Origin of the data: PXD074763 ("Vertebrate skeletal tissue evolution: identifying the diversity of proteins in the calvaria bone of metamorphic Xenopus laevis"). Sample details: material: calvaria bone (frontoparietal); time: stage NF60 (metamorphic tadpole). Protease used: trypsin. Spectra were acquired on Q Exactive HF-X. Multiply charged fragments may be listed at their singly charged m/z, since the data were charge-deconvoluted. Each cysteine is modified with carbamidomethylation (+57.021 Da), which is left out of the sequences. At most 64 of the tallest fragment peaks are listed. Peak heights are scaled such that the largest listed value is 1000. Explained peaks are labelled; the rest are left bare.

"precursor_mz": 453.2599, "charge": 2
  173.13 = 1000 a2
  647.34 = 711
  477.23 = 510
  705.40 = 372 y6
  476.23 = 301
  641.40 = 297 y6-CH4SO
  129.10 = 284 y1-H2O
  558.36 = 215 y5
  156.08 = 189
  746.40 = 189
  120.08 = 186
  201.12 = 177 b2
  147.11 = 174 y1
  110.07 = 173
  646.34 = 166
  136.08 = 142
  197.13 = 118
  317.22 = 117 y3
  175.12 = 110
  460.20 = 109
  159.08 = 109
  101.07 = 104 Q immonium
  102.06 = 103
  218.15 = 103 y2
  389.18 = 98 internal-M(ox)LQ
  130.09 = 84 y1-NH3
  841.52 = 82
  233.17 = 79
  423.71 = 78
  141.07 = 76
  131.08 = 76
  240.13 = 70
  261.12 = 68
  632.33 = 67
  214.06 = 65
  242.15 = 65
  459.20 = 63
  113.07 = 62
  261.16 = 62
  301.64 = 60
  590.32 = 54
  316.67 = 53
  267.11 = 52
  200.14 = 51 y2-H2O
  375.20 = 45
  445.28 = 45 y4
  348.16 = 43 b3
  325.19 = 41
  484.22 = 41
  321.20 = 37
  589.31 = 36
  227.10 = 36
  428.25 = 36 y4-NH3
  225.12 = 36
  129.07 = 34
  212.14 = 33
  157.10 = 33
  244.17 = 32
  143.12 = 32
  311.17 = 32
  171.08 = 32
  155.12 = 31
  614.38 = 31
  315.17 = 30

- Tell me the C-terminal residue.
  Lysine, i.e. K.

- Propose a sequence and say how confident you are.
  SLM(ox)LQVAK [0.99]